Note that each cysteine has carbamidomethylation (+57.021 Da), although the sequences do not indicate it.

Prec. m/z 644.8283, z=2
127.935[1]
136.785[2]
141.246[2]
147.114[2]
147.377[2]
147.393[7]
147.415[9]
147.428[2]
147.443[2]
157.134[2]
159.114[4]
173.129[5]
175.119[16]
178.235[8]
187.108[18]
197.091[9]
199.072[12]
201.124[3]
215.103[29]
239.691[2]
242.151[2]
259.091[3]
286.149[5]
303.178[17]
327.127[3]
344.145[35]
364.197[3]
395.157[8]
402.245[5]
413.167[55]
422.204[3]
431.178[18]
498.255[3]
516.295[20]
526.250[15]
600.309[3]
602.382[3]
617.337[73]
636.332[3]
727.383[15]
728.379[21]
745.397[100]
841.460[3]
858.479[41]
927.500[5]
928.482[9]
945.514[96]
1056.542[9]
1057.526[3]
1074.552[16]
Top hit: [+27.9949]-SVESLQTNVQR
Certainty: 0.90
Modifications: formylation on the N-terminus; Elemental formula: C52H89N17O21; Precursor error: +0.1 ppm; Explained intensity: 86%; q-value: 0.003
Peak identities: 175.119 -> y1 | 303.178 -> y2 | 402.245 -> y3 | 516.295 -> y4 | 617.337 -> y5 | 745.397 -> y6 | 858.479 -> y7 | 945.514 -> y8 | 1074.552 -> y9 | 215.103 -> b2 | 344.145 -> b3 | 431.178 -> b4 | 286.149 -> y2-NH3 | 600.309 -> y5-NH3 | 727.383 -> y6-H2O | 364.197 -> y6-H2O 2+ | 841.460 -> y7-NH3 | 927.500 -> y8-H2O | 928.482 -> y8-NH3 | 1056.542 -> y9-H2O | 1057.526 -> y9-NH3 | 197.091 -> b2-H2O | 413.167 -> b4-H2O | 526.250 -> b5-H2O | 187.108 -> a2 | 173.129 -> int. SL-CO | 201.124 -> int. SL | 242.151 -> int. LQ

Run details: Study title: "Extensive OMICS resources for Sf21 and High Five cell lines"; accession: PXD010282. Species listed for the study: Spodoptera frugiperda and Trichoplusia ni. Recorded for this sample: strain: High Five; material: cells; extract: tryptic peptides, high pH reversed-phase prefractionated; method: MaxQuant Andromeda peak list, HCD FTMS. Proteins were subjected to digestion with trypsin. The software merged each recognised isotope cluster into one peak at charge 1.